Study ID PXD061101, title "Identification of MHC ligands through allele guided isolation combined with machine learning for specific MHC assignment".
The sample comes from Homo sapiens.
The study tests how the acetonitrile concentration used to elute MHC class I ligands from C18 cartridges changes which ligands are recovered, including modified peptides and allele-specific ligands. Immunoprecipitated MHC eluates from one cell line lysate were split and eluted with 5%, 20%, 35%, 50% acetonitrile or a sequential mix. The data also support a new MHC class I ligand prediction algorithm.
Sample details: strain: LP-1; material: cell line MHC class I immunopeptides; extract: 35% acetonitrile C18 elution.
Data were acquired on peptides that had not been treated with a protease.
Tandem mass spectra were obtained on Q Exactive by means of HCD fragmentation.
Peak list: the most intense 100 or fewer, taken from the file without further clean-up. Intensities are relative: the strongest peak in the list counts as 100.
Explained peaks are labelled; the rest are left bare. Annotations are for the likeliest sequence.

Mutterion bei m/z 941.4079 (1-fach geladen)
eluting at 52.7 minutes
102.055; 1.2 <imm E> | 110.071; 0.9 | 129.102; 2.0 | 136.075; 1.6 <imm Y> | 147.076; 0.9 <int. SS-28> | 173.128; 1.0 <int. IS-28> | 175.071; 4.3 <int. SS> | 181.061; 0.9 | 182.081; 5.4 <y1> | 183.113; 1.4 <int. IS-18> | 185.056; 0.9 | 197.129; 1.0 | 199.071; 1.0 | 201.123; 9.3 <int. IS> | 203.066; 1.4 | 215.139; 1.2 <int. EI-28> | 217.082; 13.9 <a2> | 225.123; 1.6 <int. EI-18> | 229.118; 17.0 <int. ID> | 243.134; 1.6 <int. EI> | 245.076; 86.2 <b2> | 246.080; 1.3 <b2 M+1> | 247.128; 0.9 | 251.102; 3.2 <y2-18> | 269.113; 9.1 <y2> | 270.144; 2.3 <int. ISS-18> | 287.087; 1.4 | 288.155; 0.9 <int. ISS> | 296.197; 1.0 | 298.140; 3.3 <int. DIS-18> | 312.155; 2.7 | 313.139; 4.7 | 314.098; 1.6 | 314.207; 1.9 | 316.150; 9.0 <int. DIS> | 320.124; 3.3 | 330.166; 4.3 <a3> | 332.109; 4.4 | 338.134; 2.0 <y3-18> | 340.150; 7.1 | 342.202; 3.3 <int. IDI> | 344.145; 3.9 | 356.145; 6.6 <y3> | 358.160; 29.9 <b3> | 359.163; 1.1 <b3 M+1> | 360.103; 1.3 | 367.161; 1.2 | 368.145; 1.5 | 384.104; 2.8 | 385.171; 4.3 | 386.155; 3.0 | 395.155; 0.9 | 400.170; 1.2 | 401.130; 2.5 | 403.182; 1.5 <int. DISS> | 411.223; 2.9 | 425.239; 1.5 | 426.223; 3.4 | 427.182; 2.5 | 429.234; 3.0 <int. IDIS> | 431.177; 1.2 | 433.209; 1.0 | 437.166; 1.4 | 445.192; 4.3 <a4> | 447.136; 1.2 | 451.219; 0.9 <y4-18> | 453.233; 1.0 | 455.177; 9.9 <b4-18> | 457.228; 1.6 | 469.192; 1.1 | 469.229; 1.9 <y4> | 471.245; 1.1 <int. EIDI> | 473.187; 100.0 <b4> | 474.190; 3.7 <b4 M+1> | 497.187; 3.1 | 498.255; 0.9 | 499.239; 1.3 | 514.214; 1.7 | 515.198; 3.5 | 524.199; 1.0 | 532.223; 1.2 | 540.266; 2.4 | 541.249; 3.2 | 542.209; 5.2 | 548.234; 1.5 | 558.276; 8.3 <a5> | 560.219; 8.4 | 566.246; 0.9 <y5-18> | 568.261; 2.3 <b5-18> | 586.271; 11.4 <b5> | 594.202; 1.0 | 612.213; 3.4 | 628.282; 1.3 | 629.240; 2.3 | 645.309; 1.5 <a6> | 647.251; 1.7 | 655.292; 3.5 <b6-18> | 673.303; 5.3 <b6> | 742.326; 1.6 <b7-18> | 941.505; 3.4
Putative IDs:
1) DEIDISSY (0.99)
PTMs: none
Molecular formula: C40H60N8O18
Monoisotopic mass: 940.4026 Da
Explained intensity: 76%
Bond coverage: 6 of 7
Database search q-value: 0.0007
Protein: Spliceosome RNA helicase DDX39B (DDX39B, Q13838)
Protein positions: 416-423
Organism: Homo sapiens
Measured neutral mass: 940.401 Da
Residues whose order the peaks leave open: D1-E2